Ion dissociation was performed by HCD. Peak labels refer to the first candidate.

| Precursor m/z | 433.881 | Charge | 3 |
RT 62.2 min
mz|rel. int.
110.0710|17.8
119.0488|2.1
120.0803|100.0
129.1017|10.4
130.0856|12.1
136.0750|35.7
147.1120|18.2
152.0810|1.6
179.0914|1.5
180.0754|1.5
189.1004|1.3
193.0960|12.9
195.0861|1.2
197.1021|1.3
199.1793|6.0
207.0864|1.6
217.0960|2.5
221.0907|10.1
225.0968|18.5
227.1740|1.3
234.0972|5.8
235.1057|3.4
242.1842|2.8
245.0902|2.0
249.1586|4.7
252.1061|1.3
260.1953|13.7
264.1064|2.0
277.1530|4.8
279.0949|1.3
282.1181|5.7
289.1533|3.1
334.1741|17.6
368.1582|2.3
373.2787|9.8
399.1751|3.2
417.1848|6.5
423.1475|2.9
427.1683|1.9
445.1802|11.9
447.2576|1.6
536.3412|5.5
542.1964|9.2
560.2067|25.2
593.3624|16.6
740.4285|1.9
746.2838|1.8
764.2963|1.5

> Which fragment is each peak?
  110.0710 imm(H)
  120.0803 imm(F)
  129.1017 y1-H2O
  130.0856 y1-NH3
  136.0750 imm(Y)
  147.1120 y1
  193.0960 int(GY-CO)
  197.1021 a2
  199.1793 int(LI-CO)
  207.0864 b2-H2O
  221.0907 int(GY)
  225.0968 b2
  227.1740 int(LI)
  242.1842 y2-H2O
  249.1586 int(YL-CO)
  260.1953 y2
  264.1064 b3-H2O
  277.1530 int(YL)
  279.0949 int(YD)
  282.1181 b3
  334.1741 int(GYL)
  368.1582 int(FGY)
  373.2787 y3
  417.1848 a4
  423.1475 int(SGYD)
  427.1683 b4-H2O
  445.1802 b4
  447.2576 int(GYLI)
  536.3412 y4
  542.1964 b5-H2O
  560.2067 b5
  593.3624 y5
  740.4285 y6
  746.2838 b7-H2O
  764.2963 b7

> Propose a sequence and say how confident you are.
HSGYDFGYLIK
Probability correct: 99%
Other contenders: none close

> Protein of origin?
CCR4-NOT transcription complex subunit 7 (CNOT7, Q9UIV1), residues 157 to 167.

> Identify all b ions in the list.
b2, b3, b4, b5 and b7.